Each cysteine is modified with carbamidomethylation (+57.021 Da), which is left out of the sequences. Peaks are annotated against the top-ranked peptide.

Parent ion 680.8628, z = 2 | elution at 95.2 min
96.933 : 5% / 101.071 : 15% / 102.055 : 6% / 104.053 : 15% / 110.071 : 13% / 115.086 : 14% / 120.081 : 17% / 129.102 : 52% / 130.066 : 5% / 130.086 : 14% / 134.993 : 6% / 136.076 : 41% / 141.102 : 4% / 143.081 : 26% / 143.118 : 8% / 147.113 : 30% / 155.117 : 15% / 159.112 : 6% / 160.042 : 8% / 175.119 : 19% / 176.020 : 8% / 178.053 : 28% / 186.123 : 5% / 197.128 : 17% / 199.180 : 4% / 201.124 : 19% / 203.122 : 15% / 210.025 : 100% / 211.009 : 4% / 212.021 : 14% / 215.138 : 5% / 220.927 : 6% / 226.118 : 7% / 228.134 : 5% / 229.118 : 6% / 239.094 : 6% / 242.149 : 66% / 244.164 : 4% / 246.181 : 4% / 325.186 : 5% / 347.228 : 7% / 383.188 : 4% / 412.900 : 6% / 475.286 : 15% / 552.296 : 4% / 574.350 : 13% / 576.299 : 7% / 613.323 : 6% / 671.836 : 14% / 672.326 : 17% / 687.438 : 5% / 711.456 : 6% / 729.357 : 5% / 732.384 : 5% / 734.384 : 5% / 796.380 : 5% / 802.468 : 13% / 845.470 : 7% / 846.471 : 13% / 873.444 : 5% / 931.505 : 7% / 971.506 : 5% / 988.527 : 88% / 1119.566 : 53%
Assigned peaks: 147.113 (y1 +K), 246.181 (y2 +V), 347.228 (y3 +T), 475.286 (y4 +Q), 574.350 (y5 +V), 687.438 (y6 +I), 802.468 (y7 +D), 931.505 (y8 +E), 988.527 (y9 +G), 1119.566 (y10 +M), 143.081 (b2 +AA), 242.149 (b3 +V), 129.102 (y1-H2O), 130.086 (y1-NH3), 971.506 (y9-NH3), 115.086 (a2), 101.071 (imm(Q)), 102.055 (imm(E)), 104.053 (imm(M))
Sequence: AAVMGEDIVQTVK (confidence 99%)
Formula: C58H101N15O20S
Calculated monoisotopic mass: 1359.7068 Da
Precursor mass error: +3.1 ppm
Bonds covered: 11 of 12
Taxon: Drosophila melanogaster
Measured neutral mass: 1359.711 Da

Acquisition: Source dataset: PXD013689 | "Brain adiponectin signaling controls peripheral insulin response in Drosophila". Species of origin: Drosophila melanogaster. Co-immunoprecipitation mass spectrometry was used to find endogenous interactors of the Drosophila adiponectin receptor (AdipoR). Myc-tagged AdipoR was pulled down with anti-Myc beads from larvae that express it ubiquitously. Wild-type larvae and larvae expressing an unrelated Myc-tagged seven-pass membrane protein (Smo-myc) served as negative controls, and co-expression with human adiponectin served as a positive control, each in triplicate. Experimental condition: material: whole larvae lysate; extract: anti-Myc immunoprecipitation. Protease: trypsin. The spectra were recorded on Q Exactive.